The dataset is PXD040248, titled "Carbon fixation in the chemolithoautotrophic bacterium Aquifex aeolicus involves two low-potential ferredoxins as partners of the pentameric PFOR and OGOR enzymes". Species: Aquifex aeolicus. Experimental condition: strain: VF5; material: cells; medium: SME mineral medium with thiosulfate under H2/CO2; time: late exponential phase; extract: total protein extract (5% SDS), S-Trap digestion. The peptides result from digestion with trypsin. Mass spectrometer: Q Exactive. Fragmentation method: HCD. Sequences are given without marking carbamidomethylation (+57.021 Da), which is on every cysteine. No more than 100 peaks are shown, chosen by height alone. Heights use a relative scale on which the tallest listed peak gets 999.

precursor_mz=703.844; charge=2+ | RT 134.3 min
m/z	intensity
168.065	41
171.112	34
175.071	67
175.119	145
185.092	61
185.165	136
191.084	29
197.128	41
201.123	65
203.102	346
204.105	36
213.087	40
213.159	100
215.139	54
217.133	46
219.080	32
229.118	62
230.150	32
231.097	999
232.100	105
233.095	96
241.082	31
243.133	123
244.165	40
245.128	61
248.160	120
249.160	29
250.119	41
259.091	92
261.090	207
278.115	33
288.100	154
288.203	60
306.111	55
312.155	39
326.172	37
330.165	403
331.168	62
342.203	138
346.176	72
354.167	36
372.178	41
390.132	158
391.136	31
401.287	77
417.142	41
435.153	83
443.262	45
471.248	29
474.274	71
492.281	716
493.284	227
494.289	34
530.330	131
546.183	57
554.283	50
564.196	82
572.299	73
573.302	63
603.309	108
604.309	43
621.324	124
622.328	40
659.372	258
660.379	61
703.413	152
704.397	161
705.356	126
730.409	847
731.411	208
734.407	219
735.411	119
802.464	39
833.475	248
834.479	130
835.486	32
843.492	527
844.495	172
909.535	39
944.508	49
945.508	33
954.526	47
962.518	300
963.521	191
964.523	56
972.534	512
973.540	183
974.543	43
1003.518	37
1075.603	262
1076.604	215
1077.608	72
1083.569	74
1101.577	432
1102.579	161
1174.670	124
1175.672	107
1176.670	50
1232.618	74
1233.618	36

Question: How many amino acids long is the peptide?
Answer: It contains 12 residues.

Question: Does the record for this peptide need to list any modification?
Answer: Nope.

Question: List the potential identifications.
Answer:
1. SSMEEIAEEIIR, 99%

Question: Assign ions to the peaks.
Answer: 175.071 -> b2; 175.119 -> y1; 278.115 -> a3; 288.100 -> b3-18; 288.203 -> y2; 306.111 -> b3; 354.167 -> int EEI-18; 372.178 -> int EEI; 390.132 -> int MEE; 391.136 -> int MEE iso1; 401.287 -> y3; 417.142 -> b4-18; 435.153 -> b4; 530.330 -> y4; 546.183 -> b5-18; 564.196 -> b5; 659.372 -> y5; 660.379 -> y5 iso1; 730.409 -> y6; 731.411 -> y6 iso1; 843.492 -> y7; 844.495 -> y7 iso1; 954.526 -> y8-18; 972.534 -> y8; 973.540 -> y8 iso1; 974.543 -> y8 iso2; 1083.569 -> y9-18; 1101.577 -> y9; 1102.579 -> y9 iso1; 1232.618 -> y10; 1233.618 -> y10 iso1

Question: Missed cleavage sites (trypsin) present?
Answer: There are none.